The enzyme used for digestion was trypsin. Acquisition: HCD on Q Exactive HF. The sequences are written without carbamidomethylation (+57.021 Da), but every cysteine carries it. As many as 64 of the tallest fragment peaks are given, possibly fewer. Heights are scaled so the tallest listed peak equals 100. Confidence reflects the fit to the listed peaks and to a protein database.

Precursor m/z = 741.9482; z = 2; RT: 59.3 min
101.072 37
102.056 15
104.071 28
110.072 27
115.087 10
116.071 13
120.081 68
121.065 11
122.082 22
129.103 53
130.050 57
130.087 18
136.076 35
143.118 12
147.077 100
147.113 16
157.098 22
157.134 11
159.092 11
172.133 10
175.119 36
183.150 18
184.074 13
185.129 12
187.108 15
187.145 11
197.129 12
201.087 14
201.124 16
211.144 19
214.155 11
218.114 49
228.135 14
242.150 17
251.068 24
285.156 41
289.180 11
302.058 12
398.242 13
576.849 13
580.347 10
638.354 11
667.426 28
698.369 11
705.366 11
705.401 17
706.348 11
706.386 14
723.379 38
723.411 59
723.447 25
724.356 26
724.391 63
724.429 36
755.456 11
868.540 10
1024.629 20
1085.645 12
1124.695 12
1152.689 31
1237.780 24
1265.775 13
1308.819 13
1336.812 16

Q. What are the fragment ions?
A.
101.072  Q immonium
120.081  F immonium
129.103  a_2
130.050  y_1-NH3
147.077  y_1
157.098  b_2
201.087  y_2-NH3
218.114  y_2
285.156  b_3
398.242  b_4
576.849  b_10^2
667.426  b_6
1024.629  b_9
1085.645  y_9
1124.695  a_10
1152.689  b_10
1237.780  a_11
1265.775  b_11
1308.819  a_12
1336.812  b_12

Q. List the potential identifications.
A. GVQILRPLFQLAQ - 99%

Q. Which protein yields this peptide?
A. Bifunctional inhibitor/plant lipid transfer protein/seed storage helical domain-containing protein (CFC21_004706, A0A2U8JD11, Triticum aestivum), residues 232 to 244 (shared; other genes: 3).